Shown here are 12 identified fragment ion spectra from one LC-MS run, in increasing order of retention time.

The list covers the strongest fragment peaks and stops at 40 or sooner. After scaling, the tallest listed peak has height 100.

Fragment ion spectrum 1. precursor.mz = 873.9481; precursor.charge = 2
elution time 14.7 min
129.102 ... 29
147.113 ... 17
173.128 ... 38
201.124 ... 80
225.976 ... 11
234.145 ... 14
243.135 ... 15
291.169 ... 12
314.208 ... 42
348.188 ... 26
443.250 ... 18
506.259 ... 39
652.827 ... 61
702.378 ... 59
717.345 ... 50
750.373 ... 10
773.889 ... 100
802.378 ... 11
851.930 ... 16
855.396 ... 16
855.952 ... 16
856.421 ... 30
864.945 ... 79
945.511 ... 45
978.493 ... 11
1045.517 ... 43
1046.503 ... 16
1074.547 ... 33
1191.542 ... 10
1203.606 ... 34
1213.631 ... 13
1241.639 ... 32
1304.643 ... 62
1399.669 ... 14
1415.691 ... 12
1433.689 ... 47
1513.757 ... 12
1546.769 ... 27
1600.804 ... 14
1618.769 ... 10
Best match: SLLETEESRPVGTGGSK
Confidence: confident
Calculated monoisotopic mass: 1745.8796 Da; Protein's organism: Scophthalmus maximus; Residues the ladder does not order: S1-L2, S8-R9, P10-V11, G12-T13
What each peak is: 129.10: y1-H2O, 147.11: y1, 173.13: a2, 201.12: b2, 234.15: y2, 243.14: int(LE), 291.17: y3, 314.21: b3, 348.19: y4, 443.25: b4, 506.26: y6, 652.83: y13++, 702.38: y8, 717.35: y14++, 773.89: y15++, 802.38: b7, 864.95: p-H2O++, 945.51: y10, 1045.52: b9, 1074.55: y11, 1203.61: y12, 1241.64: b11, 1304.64: y13, 1415.69: y14-H2O, 1433.69: y14, 1513.76: b15, 1546.77: y15

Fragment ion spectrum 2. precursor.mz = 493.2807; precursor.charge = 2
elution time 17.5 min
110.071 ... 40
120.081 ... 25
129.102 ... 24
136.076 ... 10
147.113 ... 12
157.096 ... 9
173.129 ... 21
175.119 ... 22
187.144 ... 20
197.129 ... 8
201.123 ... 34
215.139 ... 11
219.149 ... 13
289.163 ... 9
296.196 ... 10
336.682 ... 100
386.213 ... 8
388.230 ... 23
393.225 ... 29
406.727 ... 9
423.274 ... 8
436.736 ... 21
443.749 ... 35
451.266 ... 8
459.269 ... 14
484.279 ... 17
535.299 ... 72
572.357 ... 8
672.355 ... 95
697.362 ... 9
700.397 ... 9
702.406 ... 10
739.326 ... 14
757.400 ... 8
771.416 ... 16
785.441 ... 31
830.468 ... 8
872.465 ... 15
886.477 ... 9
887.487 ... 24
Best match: VTIHFVNR
Confidence: confident
Calculated monoisotopic mass: 984.5505 Da; Residues the ladder does not order: none
What each peak is: 110.07: imm H, 120.08: imm F, 173.13: a2, 175.12: y1, 187.14: int(TI-CO), 197.13: int(TI-H2O), 201.12: b2, 215.14: int(TI), 289.16: y2, 296.20: b3-H2O, 336.68: y5++, 388.23: y3, 393.23: y6++, 423.27: a4, 443.75: y7++, 451.27: b4, 484.28: p-H2O++, 535.30: y4, 672.36: y5, 785.44: y6

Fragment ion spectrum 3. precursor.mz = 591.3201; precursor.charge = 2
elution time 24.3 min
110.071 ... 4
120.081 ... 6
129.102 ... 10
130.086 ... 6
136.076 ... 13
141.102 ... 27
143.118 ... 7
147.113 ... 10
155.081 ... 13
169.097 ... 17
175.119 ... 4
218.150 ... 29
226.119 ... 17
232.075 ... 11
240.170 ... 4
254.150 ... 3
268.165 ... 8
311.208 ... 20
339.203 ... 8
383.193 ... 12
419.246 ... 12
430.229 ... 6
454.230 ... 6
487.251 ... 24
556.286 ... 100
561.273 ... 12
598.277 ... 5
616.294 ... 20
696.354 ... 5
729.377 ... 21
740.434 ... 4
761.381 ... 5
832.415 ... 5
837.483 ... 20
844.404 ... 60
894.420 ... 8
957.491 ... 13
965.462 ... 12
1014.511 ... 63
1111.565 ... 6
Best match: AC[+57.0215]IPPTIPNAK
Confidence: fairly confident
Calculated monoisotopic mass: 1180.6274 Da; Residues the ladder does not order: A1-C2, P5-N9
What each peak is: 129.10: y1-H2O, 130.09: y1-NH3, 147.11: y1, 218.15: y2, 232.08: b2, 419.25: y8++, 740.43: y7, 837.48: y8
Probable co-eluting peptide: APGIDIEGPDAK (2+, m/z 591.80): 169.10: b2, 226.12: b3, 339.20: b4, 430.23: y4, 454.23: b5, 487.25: y5, 616.29: y6, 696.35: b7, 729.38: y7, 844.40: y8, 957.49: y9, 965.46: b10, 1014.51: y10, 1111.57: y11

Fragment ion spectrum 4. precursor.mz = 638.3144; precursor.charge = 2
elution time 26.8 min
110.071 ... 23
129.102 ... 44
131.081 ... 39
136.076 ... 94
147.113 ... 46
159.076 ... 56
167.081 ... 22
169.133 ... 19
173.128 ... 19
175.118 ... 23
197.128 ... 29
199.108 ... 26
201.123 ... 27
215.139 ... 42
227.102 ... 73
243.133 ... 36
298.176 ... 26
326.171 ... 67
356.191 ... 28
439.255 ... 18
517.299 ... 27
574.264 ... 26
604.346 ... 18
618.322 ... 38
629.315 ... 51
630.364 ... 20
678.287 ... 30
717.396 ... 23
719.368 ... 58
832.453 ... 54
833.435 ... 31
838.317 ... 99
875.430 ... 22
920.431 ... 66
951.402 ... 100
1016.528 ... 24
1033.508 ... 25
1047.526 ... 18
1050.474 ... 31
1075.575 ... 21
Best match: QMEQELGEALK
Confidence: fairly confident
Calculated monoisotopic mass: 1274.6177 Da; Residues the ladder does not order: Q1-M2, E3-L6, G7-L10
What each peak is: 129.10: y1-H2O, 147.11: y1, 517.30: y5, 629.32: p-H2O++, 1016.53: y9

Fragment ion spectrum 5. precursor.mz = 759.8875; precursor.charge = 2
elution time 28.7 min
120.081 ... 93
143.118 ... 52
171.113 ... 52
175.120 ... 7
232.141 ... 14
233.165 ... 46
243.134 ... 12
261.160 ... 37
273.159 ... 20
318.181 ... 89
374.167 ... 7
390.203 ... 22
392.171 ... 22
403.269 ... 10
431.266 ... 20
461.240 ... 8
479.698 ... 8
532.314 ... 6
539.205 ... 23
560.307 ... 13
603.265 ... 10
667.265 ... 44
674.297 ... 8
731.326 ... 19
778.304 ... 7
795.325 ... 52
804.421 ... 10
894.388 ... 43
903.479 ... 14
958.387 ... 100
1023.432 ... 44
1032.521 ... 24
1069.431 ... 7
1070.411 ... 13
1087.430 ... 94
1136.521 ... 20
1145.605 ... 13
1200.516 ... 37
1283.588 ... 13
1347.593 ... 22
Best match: ASNTLEVNIETAEK
Confidence: fairly confident
Calculated monoisotopic mass: 1517.7573 Da; Residues the ladder does not order: A1-T4, V7-K14
What each peak is: 374.17: b4, 903.48: y8, 1032.52: y9, 1145.61: y10
Probable co-eluting peptide: AVFLEYQQM[+15.9949]C[+57.0215]GR (2+, m/z 759.35): 171.11: b2, 175.12: y1, 232.14: y2, 318.18: b3, 392.17: y3, 431.27: b4, 539.21: y4, 560.31: b5, 667.27: y5, 795.33: y6, 958.39: y7, 1087.43: y8, 1200.52: y9

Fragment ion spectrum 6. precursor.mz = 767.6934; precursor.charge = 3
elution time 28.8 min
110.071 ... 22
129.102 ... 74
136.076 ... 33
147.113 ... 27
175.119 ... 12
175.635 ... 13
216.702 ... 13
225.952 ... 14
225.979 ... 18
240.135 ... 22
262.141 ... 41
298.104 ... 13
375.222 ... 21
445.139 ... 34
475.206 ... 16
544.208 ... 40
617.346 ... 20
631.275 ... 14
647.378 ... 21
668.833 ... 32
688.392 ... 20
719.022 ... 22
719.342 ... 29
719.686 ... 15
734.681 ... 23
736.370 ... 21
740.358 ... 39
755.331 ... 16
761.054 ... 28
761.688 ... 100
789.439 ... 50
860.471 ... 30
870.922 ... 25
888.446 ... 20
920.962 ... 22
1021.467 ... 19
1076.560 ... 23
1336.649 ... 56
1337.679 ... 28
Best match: QGEM[+15.9949]VM[+15.9949]EKPYSEATAELIDK
Confidence: confident
Calculated monoisotopic mass: 2300.0552 Da; Residues the ladder does not order: Q1-V5, M6-K8, P9-Y10, S11-E12, E16-L17
What each peak is: 129.10: y1-H2O, 136.08: imm Y, 147.11: y1, 262.14: y2, 298.10: b3-NH3, 375.22: y3, 445.14: b4-NH3, 544.21: b5-NH3, 617.35: y5, 668.83: y12++, 688.39: y6, 761.69: p-H2O+++, 789.44: y7, 860.47: y8, 870.92: y15++, 1076.56: y10, 1336.65: y12

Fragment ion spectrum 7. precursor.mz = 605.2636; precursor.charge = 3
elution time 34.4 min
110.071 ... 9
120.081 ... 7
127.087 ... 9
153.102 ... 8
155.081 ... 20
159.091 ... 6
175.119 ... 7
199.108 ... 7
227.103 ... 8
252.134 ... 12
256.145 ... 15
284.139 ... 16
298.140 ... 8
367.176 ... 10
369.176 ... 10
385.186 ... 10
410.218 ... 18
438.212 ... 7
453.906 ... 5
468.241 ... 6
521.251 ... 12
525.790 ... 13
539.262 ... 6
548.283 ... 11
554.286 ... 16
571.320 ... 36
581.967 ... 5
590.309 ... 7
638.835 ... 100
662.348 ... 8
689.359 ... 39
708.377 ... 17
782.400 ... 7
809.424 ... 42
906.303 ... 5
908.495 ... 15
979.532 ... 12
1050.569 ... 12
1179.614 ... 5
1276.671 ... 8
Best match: NSHC[+57.0215]YDEVFSLDATR
Confidence: fairly confident
Calculated monoisotopic mass: 1812.7737 Da; Residues the ladder does not order: N1-E7, S10-T14
What each peak is: 110.07: imm H, 120.08: imm F, 175.12: y1, 662.35: y6, 809.42: y7, 906.30: b7, 908.50: y8

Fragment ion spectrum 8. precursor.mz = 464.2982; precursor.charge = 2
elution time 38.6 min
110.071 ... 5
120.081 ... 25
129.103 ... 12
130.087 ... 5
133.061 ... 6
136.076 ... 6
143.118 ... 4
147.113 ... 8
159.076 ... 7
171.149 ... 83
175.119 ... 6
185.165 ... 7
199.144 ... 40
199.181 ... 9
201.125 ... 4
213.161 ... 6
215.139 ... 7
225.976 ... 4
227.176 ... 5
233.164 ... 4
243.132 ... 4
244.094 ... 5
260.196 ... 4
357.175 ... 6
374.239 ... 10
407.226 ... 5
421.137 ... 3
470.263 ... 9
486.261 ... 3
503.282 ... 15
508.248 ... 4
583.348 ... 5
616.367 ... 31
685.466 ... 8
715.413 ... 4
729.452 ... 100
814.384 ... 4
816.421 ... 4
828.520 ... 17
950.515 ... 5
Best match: VVLLENLK
Confidence: confident
Calculated monoisotopic mass: 926.5801 Da; Residues the ladder does not order: none
What each peak is: 129.10: y1-H2O, 130.09: y1-NH3, 147.11: y1, 171.15: a2, 185.17: int(VL-CO), 199.14: b2, 199.18: int(LL-CO), 213.16: int(VL), 215.14: int(LE-CO), 227.18: int(LL), 243.13: int(LE), 244.09: int(EN), 260.20: y2, 357.18: int(LEN), 374.24: y3, 470.26: int(LLEN), 486.26: y4-NH3, 503.28: y4, 616.37: y5, 729.45: y6, 828.52: y7

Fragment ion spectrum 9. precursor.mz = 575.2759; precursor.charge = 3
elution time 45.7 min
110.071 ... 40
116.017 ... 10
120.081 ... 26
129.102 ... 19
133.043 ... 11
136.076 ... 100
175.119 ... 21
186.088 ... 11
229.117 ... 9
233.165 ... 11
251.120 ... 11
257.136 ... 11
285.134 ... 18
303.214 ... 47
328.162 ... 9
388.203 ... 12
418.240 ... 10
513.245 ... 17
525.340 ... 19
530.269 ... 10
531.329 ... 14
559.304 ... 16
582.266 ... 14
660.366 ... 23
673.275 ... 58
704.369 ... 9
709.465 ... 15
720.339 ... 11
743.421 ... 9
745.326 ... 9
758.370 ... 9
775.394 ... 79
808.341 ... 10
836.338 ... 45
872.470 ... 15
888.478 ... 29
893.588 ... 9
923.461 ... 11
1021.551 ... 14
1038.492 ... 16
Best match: HFIDC[+57.0215]YLDELDKR
Confidence: confident
Calculated monoisotopic mass: 1722.8036 Da; Protein's organism: Scophthalmus maximus; Residues the ladder does not order: H1-F2, I3-D4
What each peak is: 110.07: imm H, 120.08: imm F, 133.04: imm C(cam), 136.08: imm Y, 175.12: y1, 229.12: int(ID), 257.14: a2, 285.13: b2, 303.21: y2, 388.20: y6++, 418.24: y3, 513.25: b4, 531.33: y4, 660.37: y5, 673.28: b5, 720.34: y11++, 758.37: y6-NH3, 775.39: y6, 808.34: a6, 836.34: b6, 888.48: y7

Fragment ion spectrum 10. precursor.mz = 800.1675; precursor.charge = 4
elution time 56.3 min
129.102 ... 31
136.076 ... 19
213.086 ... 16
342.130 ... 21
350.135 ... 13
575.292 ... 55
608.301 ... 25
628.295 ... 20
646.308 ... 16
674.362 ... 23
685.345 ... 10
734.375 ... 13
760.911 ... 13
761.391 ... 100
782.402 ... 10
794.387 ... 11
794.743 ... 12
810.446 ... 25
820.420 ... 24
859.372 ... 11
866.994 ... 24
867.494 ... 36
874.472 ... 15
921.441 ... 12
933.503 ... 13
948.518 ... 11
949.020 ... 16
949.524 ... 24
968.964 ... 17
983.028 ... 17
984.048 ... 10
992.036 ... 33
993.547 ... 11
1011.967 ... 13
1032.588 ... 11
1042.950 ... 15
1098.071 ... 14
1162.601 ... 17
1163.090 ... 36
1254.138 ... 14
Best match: LEKPSISLTSPHVMVIYSPDEISVTQGNR
Confidence: fairly confident
Calculated monoisotopic mass: 3196.6438 Da; Residues the ladder does not order: L1-M14, P19-D20, T25-R29
What each peak is: 136.08: imm Y, 213.09: int(PD), 342.13: int(PDE), 575.29: y5, 608.30: y11++, 674.36: y6, 760.91: b14++, 761.39: y7, 810.45: b15++, 866.99: b16++, 867.49: b16++ M+1, 874.47: y8, 948.52: b17++, 949.02: b17++ M+1, 949.52: b17++ M+2, 983.03: b18-H2O++, 992.04: b18++, 1098.07: b20++, 1162.60: b21++, 1254.14: b23-NH3++

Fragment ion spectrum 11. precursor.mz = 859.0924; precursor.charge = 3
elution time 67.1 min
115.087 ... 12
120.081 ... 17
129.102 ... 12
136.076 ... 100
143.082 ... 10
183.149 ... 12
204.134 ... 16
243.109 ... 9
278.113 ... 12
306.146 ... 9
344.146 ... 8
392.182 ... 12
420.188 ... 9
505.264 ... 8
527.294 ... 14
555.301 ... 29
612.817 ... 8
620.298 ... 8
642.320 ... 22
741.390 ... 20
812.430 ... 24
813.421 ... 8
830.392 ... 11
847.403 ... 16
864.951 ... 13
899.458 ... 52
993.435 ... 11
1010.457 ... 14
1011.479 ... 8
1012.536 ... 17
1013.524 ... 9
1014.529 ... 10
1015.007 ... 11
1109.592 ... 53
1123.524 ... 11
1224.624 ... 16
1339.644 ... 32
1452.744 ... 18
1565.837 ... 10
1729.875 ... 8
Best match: AAYNQADIYLLDDPLSAVDSHVGK
Confidence: confident
Calculated monoisotopic mass: 2574.2602 Da; Residues the ladder does not order: A6-I8, S20-V22, G23-K24
What each peak is: 115.09: a2, 129.10: y1-H2O, 136.08: imm Y, 143.08: b2, 204.13: y2, 243.11: int(NQ), 278.11: int(YN), 306.15: b3, 344.15: int(LDD), 392.18: int(DIY), 420.19: b4, 505.26: int(DIYL), 527.29: y5, 555.30: y11++, 612.82: y12++, 642.32: y6, 741.39: y7, 812.43: y8, 847.40: b8, 864.95: y16++, 899.46: y9, 993.44: b9-NH3, 1010.46: b9, 1012.54: y10, 1014.53: y19++, 1109.59: y11, 1123.52: b10, 1224.62: y12, 1339.64: y13, 1452.74: y14, 1565.84: y15

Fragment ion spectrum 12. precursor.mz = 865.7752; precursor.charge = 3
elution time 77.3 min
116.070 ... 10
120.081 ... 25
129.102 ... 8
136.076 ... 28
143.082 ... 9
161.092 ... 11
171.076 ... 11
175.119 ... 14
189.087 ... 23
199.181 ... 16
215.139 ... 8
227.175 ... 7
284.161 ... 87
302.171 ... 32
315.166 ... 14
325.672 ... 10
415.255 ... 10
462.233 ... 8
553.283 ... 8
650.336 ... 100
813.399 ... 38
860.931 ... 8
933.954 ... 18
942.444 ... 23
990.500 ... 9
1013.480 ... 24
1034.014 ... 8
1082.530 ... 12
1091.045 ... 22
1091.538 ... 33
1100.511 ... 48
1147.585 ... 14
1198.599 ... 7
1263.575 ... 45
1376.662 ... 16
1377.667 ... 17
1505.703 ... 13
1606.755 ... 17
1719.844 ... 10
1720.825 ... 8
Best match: STLINSLFLTELYSAEYPGPSHR
Confidence: confident
Calculated monoisotopic mass: 2594.3017 Da; Residues the ladder does not order: S1-T2, G19-H22
What each peak is: 120.08: imm F, 136.08: imm Y, 161.09: a2, 171.08: b2-H2O, 175.12: y1, 189.09: b2, 199.18: int(LI-CO), 215.14: int(TL), 227.18: int(LI), 284.16: b3-H2O, 302.17: b3, 315.17: int(INS), 325.67: y6++, 415.26: b4, 462.23: int(NSLF), 553.28: y5, 650.34: y6, 813.40: y7, 933.95: y16++, 942.44: y8, 990.50: y17++, 1013.48: y9, 1034.01: y18++, 1082.53: y19-NH3++, 1091.05: y19++, 1091.54: y19++ M+1, 1100.51: y10, 1147.59: y20++, 1263.58: y11, 1376.66: y12, 1377.67: y12 M+1, 1505.70: y13, 1606.76: y14, 1719.84: y15

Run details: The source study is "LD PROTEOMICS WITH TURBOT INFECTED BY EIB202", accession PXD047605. The biological material was derived from Scophthalmus maximus. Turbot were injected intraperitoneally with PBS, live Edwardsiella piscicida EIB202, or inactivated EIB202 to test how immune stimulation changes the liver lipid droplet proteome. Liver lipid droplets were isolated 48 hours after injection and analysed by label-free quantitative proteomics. Proteins were proteolysed with trypsin. Mass spectrometer Q Exactive HF, fragmentation HCD.